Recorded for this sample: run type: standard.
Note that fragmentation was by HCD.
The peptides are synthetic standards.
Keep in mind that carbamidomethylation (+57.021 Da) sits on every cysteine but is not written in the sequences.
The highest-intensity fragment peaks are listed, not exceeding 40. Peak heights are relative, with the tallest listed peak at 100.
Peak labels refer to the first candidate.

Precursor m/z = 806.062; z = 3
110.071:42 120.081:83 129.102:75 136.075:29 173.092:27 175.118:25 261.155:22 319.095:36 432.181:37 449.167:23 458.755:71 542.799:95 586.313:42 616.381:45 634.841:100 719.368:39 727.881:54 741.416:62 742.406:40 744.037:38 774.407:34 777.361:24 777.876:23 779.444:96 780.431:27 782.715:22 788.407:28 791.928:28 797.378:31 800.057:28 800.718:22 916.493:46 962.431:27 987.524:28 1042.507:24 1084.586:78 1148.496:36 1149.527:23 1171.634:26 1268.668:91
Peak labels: 175.118 = y1; 616.381 = y5; 779.444 = y6; 916.493 = y7; 458.755 = y7 2+; 987.524 = y8; 1084.586 = y9; 542.799 = y9 2+; 1171.634 = y10; 586.313 = y10 2+; 1268.668 = y11; 634.841 = y11 2+; 727.881 = y12 2+; 791.928 = y13 2+; 744.037 = y18 3+; 449.167 = b4; 962.431 = b8; 1148.496 = b9; 719.368 = y12-NH3 2+; 800.057 = parent-H2O 3+; 110.071 = Imm-H; 120.081 = Imm-F; 136.075 = Imm-Y
Assignment: ADFDQEQKWPSPAHYQLLSR
Estimated probability: 0.99
Mods: none | Residues whose order the peaks leave open: A1-D2, F3-D4, Q5-Q7, Q16-S19